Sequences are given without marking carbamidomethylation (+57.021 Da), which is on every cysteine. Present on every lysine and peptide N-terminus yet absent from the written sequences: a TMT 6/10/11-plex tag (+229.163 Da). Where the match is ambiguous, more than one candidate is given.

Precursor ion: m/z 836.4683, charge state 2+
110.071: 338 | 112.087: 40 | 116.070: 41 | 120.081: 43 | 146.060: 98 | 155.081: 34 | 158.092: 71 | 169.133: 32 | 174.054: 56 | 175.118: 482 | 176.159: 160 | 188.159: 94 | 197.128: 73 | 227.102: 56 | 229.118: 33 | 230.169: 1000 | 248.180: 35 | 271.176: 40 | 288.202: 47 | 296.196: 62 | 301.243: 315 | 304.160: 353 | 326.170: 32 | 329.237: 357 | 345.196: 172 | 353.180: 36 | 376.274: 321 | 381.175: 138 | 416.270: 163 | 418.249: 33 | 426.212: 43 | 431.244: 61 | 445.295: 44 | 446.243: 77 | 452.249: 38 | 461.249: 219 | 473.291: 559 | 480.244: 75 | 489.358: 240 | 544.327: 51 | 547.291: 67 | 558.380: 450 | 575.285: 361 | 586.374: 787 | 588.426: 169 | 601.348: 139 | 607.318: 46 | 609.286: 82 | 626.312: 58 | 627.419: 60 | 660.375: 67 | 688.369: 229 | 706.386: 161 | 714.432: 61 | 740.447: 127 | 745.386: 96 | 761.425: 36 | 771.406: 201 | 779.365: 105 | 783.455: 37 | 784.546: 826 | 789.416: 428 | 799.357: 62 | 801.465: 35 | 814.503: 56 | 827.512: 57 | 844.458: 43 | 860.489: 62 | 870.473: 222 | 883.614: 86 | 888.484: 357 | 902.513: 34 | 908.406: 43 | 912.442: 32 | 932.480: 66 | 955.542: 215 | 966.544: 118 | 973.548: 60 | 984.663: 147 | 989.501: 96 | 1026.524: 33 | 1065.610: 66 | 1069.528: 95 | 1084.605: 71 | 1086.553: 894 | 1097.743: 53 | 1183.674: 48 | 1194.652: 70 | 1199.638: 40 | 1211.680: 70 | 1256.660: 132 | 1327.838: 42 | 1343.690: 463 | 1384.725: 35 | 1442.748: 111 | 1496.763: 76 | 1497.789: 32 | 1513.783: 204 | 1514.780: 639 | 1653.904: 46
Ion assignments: y_1 +R 175.118; y_2 +L 288.202; y_4 +EW(kyn) 607.318; y_5 +V 706.386; y_7 +PE 932.480; y_8 +G 989.501; y_9 +P 1086.553; y_10 +L 1199.638; y_11 +G 1256.660; y_12 +S 1343.690; b_1 +V 329.237; b_2 +S 416.270; b_3 +G 473.291; b_4 +L 586.374; b_6 +PG 740.447; b_8 +PE 966.544; b_9 +V 1065.610; b_10 +E 1194.652; b_11 +W(kyn) 1384.725; y_1-NH3 158.092; y_2-NH3 271.176; y_3-NH3 461.249; y_5-H2O 688.369; y_9-NH3 1069.528; a_1 301.243; a_3 445.295; a_4 558.380; internal-PEV 326.170; internal-PGPE 381.175; internal-PGPEV 480.244; internal-PGPEVE 609.286; imm(R-NH3) 112.087; whole tag 230.169
Candidates:
- VSGLPGPEVEW(kyn)LR (90%)
PTMs: oxidation to kynurenine on W11
Chemical formula: C73[13C]4H123N18[15N]O22
Theoretical neutral mass: 1670.9195 Da
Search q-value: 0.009
Protein match: Ig-like domain-containing protein (NEMVEDRAFT_v1g81070, A7RGM2)
Protein's organism: Nematostella vectensis
Observed mass: 1670.922 Da
Residues whose order the peaks leave open: P7-E8

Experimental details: Organism(s): Nematostella vectensis. Recorded for this sample: material: decellularized mesoglea (extracellular matrix). The digestion used trypsin. Measured on Q Exactive.